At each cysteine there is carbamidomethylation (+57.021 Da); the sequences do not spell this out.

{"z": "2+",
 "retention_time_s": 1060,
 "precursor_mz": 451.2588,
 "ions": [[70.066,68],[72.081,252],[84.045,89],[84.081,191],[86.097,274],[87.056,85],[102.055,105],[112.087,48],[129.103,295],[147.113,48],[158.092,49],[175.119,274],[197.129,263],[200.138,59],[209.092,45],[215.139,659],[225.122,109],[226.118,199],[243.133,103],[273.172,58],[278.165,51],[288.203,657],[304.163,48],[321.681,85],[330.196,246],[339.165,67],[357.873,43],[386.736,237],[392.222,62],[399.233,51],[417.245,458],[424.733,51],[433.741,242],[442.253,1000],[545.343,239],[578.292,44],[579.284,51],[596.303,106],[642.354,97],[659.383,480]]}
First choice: ELNKEIR (99%)
Modifications: none
Formula: C38H68N12O13
Calculated mass: 900.5029 Da
Cleavages seen: 6 of 6
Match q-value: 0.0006
Explained peaks: 175.119 = y1; 288.203 = y2; 417.245 = y3; 545.343 = y4; 273.172 = y4++; 659.383 = y5; 330.196 = y5++; 386.736 = y6++; 243.133 = b2; 158.092 = y1-NH3; 399.233 = y3-H2O; 642.354 = y5-NH3; 321.681 = y5-NH3++; 225.122 = b2-H2O; 339.165 = b3-H2O; 596.303 = b5-H2O; 102.055 = a1; 215.139 = a2; 442.253 = parent-H2O++; 84.045 = E-H2O immonium; 84.081 = K-NH3 immonium; 86.097 = L/I immonium; 87.056 = N immonium; 112.087 = R-NH3 immonium

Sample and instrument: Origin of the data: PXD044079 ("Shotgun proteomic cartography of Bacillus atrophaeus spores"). The sample originates from Bacillus atrophaeus ATCC 9372. Proteolysis was carried out with trypsin. Which instrument? Q Exactive HF.